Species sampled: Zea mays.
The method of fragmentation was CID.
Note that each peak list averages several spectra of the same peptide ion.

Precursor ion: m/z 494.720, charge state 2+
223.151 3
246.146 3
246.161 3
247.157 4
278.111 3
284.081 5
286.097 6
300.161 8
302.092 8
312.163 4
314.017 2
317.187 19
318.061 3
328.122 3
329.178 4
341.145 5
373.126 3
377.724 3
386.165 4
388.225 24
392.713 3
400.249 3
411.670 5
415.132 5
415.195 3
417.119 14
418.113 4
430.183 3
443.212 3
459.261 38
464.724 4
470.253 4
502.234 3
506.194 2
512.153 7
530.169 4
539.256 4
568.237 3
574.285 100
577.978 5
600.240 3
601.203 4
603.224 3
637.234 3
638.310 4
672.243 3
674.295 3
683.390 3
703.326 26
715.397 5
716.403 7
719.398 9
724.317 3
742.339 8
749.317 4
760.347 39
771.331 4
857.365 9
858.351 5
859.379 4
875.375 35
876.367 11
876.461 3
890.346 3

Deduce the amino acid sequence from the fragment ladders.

Precursor m/z 494.720, charge 2+, neutral mass 987.425 Da.

The y ladder begins at 19.018 (water plus a proton) and is read from the C-terminus:
y ion 317.187: +298.169 = residues not identified by this step
y ion 388.225: +71.038 = A
y ion 459.261: +71.036 = A
y ion 574.285: +115.024 = D
y ion 703.326: +129.041 = E
y ion 760.347: +57.021 = G
y ion 875.375: +115.028 = D
Delta (MH+ - last y): 113.06 = A with the terminal +42.01

Series: b; read from: N-terminus; start: a proton (1.007):
b ion 286.097: +285.090 = residues not identified by this step
b ion 415.132: +129.035 = E
b ion 530.169: +115.037 = D
b ion 601.203: +71.034 = A
b ion 672.243: +71.040 = A
What is left from the last b ion to MH+ less water: 298.18 = residues not identified by this step

Reading, N- to C-terminus: (ac)-ADGEDAA{298.169} (unresolved stretches are given as masses).

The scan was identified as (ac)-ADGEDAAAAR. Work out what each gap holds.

298.169 Da is AAR, whose residues add up to 298.175.
The peptide's calculated mass is 987.426 Da.

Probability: 99%
Assigned peaks: 317.187 is y3, 388.225 is y4, 459.261 is y5, 574.285 is y6, 703.326 is y7, 760.347 is y8, 875.375 is y9, 286.097 is b3, 415.132 is b4, 530.169 is b5, 601.203 is b6, 672.243 is b7, 300.161 is y3-17, 742.339 is y8-18, 857.365 is y9-18, 858.351 is y9-17, 512.153 is b5-18, 284.081 is int. DGE-18, 302.092 is int. DGE, 373.126 is int. GEDA, 417.119 is int. DGED, 876.367 is y9 iso1